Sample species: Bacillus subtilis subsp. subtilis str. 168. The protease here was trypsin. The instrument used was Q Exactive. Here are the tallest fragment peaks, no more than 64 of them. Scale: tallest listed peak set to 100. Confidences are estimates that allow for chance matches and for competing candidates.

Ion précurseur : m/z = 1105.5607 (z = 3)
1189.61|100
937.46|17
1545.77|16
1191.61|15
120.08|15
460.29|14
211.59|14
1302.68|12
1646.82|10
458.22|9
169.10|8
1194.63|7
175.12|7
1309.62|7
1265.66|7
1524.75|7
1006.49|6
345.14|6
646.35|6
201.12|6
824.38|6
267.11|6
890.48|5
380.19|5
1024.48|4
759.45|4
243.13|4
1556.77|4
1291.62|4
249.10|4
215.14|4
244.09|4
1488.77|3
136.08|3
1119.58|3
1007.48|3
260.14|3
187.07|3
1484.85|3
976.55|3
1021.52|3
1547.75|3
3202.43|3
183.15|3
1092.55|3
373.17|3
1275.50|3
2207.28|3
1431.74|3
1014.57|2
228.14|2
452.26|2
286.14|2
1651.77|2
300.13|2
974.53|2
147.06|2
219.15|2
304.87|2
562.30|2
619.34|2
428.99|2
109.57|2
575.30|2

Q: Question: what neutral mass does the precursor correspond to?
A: 3313.660 Da; that is (m/z − 1.00728) times 3.

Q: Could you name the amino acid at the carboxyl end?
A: R = arginine.

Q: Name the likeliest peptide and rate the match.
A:
1. EHLVTDEISIGDFVLTGGELPAMMIADSVVR (prob. 0.99)

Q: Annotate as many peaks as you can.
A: 120.08 is immonium F | 169.10 is int(PA) | 175.12 is y_1 | 187.07 is int(GE) | 201.12 is int(VT) | 215.14 is int(LT) | 243.13 is int(EI) | 244.09 is int(GGE) | 249.10 is b_2-H2O | 267.11 is b_2 | 286.14 is int(IGD) | 345.14 is int(TGGE) | 373.17 is int(SIGD) | 380.19 is b_3 | 460.29 is y_4 | 562.30 is b_5-H2O | 646.35 is y_6 | 759.45 is y_7 | 824.38 is b_7 | 890.48 is y_8 | 937.46 is b_8 | 1006.49 is b_9-H2O | 1021.52 is y_9 | 1024.48 is b_9 | 1092.55 is y_10 | 1119.58 is b_10-H2O | 1189.61 is y_11 | 1291.62 is b_12-H2O | 1302.68 is y_12 | 1309.62 is b_12 | 1431.74 is y_13 | 1488.77 is y_14 | 1545.77 is y_15 | 1646.82 is y_16